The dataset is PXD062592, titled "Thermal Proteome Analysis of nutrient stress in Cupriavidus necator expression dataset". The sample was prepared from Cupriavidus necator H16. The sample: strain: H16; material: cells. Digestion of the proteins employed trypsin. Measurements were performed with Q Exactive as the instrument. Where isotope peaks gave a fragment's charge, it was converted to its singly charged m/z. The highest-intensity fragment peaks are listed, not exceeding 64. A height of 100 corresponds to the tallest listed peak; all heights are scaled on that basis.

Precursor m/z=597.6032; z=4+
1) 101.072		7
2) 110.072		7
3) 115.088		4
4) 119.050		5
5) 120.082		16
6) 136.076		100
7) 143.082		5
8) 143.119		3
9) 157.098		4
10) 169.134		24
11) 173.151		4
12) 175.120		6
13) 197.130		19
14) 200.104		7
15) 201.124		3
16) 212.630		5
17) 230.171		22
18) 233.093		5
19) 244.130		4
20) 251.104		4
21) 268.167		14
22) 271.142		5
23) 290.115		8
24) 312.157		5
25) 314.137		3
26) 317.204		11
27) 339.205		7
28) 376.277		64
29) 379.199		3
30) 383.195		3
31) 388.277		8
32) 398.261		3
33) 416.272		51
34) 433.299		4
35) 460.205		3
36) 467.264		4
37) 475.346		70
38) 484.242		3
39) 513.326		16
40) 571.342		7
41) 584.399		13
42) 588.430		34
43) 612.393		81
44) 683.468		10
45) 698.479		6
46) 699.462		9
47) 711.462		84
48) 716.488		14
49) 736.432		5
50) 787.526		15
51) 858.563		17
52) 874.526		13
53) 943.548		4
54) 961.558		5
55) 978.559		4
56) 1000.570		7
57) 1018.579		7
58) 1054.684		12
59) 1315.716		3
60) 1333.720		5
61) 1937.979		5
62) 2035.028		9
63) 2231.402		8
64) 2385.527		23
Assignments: immonium Q 101.072, internal-AA-CO 115.088, immonium Y 136.076, internal-AA 143.082, internal-GV 157.098, internal-VP-CO 169.134, internal-VP 197.130, internal-AQ 200.104, internal-VT 201.124, intact tag 230.171, internal-YS-H2O 233.093, internal-SGV 244.130, internal-YS 251.104, internal-PVA 268.167, internal-AAQ 271.142, internal-DPV 312.157, internal-TDP 314.137, b1 317.204, internal-PVAA 339.205, y1 376.277, internal-DPVA 383.195, a2 388.277, b2-H2O 398.261, b2 416.272, internal-PVAAQ 467.264, y2 475.346, b3 513.326, a4 584.399, y3 588.430, b4 612.393, a5 683.468, y4-H2O 698.479, y4-NH3 699.462, b5 711.462, y4 716.488, y5 787.526, y6 858.563, b6 874.526, b7-H2O 943.548, b7 961.558, b8-H2O 1000.570, b8 1018.579, y8 1054.684, b11-H2O 1315.716, b11 1333.720
Call: (tmt)-SVPVVYSGVTDPVAAQLVK(tmt)
Estimated confidence: confident, 99%
Mods: a TMT 6/10/11-plex tag on the N-terminus and a TMT 6/10/11-plex tag on K19 | Chemical formula: C104[13C]8H185N23[15N]2O31 | Theoretical neutral mass: 2386.3877 Da | Error: -1.7 ppm | Explained intensity: 86% | Backbone bonds with an ion: 15 of 18 | From protein: ABC transporter substrate-binding protein (H16_A1399, Q0KBT6) | Protein positions: 112-130 | Organism: Cupriavidus necator | Stretches of unproven order: V9-D11, P12-V13